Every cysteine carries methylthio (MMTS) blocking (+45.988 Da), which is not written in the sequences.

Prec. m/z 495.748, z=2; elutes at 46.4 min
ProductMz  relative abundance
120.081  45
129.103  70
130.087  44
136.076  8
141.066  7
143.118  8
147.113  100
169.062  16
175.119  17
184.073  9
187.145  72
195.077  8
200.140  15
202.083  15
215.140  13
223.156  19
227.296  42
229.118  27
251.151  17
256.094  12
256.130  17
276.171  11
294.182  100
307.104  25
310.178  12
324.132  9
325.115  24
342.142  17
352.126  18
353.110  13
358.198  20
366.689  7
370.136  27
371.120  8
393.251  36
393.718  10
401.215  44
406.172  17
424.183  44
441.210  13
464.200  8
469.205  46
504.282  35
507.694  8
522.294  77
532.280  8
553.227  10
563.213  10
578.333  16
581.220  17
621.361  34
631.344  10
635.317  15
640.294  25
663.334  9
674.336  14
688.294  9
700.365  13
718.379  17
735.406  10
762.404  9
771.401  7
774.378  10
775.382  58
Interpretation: [-18.0106]-EGSNVEVFK (0.75); else another sequence or form (0.25)
Precursor neutral mass: 989.481 Da
Fragment annotation: {"imm(F)": 120.081, "y1-18": 129.103, "y1-17": 130.087, "a2": 141.066, "y1": 147.113, "b2": 169.062, "int. SN-18": 184.073, "int. SN": 202.083, "int. VE": 229.118, "b3": 256.094, "y2-18": 276.171, "y2": 294.182, "a4": 342.142, "b4-18": 352.126, "b4-17": 353.110, "b4": 370.136, "y3": 393.251, "a5": 441.210, "b5": 469.205, "y4-18": 504.282, "y4": 522.294, "b6-17": 581.220, "y5": 621.361, "y6-17": 718.379, "y6": 735.406}

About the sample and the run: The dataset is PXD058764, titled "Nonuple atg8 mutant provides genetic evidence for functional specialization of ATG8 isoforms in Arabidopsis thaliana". Taxon: Arabidopsis thaliana. Recorded for this sample: strain: Col-0; material: seedlings, 7-day-old; extract: streptavidin pull-down of biotinylated proteins, on-bead trypsin digest. Digestion: trypsin. Acquisition details: instrument Orbitrap Exploris 480, fragmentation HCD.